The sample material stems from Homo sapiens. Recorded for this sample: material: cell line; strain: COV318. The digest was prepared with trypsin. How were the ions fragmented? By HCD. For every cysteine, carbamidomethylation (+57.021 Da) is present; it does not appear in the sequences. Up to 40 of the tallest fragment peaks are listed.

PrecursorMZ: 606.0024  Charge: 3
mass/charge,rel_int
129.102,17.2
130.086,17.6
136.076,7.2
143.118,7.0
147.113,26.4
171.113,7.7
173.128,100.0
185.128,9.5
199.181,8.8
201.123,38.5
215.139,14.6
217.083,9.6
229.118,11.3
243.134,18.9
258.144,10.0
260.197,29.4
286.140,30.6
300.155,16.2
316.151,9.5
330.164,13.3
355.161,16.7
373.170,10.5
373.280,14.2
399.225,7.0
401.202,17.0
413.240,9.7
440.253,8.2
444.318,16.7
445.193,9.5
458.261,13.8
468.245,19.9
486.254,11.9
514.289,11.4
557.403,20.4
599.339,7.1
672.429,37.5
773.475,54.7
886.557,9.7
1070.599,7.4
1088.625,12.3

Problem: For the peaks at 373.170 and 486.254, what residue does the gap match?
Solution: The spacing comes out at 113.084. That corresponds to leucine or isoleucine (L/I), residue mass 113.084.

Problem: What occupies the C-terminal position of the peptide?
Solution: Lysine (K).

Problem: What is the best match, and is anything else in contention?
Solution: SLDGLLESDLTDLAILK (prob. 0.99)

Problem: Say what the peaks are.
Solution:
173.128: a2
773.475: y7
201.123: b2
672.429: y6
286.140: LDG internal
260.197: y2
147.113: y1
557.403: y5
468.245: b5-H2O
243.134: LE internal
130.086: y1-NH3
129.102: y1-H2O
401.202: TDLA internal
355.161: b4-H2O
444.318: y4
300.155: DLA internal
215.139: LT internal
373.280: y3
458.261: a5
330.164: LES internal
1088.625: y10
486.254: b5
229.118: LD internal
373.170: b4
413.240: GLLE internal
886.557: y8
217.083: ES internal
185.128: LA internal
445.193: LESD internal
316.151: b3
171.113: GL internal
1070.599: y10-H2O
599.339: b6
399.225: LDGL internal
143.118: GL-CO internal